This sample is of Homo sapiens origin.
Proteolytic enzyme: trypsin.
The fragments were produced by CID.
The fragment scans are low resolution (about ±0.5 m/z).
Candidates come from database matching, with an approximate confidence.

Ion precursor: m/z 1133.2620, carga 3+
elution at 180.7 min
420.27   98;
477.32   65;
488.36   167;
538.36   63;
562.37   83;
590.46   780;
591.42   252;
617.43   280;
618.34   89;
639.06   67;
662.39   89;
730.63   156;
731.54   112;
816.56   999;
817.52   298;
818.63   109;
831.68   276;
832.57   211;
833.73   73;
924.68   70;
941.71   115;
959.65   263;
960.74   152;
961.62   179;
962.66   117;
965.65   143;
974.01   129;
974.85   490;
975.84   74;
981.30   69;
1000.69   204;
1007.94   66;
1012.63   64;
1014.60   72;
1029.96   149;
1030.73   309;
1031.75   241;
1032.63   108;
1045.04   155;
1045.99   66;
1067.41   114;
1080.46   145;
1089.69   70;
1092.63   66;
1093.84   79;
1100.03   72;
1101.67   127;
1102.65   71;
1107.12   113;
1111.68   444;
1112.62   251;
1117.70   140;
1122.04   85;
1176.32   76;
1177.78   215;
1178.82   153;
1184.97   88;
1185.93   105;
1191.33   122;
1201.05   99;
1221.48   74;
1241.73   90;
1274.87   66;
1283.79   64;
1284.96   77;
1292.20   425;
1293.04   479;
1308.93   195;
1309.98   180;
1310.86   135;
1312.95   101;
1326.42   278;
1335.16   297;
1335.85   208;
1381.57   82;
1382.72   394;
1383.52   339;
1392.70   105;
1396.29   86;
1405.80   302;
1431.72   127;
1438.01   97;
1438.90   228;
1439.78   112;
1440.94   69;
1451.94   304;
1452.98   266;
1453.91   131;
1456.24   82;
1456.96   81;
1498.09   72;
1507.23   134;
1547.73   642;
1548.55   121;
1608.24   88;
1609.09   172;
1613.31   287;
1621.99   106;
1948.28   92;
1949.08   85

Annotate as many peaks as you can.
y4 (488.36), y5 (617.43), y6 (730.63), y7 (831.68), y8 (959.65), y9 (1030.73), y10 (1177.78), y11 (1308.93), y17++ (974.01), b1 (420.27), b2 (477.32), b3 (590.46), b5 (816.56), b7 (1000.69), b11 (1451.94), b15++ (924.68), b16++ (981.30), b19++ (1184.97), y9-H2O (1012.63), a3 (562.37), a8 (1101.67), b3 isotope (591.42), y5 isotope (618.34), b5 isotope (817.52), y8 isotope (960.74), y9 isotope (1031.75), y10 isotope (1178.82), y11 isotope (1309.98), b11 isotope (1452.98)

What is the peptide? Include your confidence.
(+304.21)-DGLPEPSEPPQPLEGLEMFAQTIETVLR [very high]

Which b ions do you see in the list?
b1, b2, b3, b5, b7, b11, b15, b16 and b19.

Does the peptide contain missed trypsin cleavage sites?
Missed sites: 0.

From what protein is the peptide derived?
Autophagy-related protein 2 homolog A (ATG2A, Q2TAZ0), residues 138 to 165.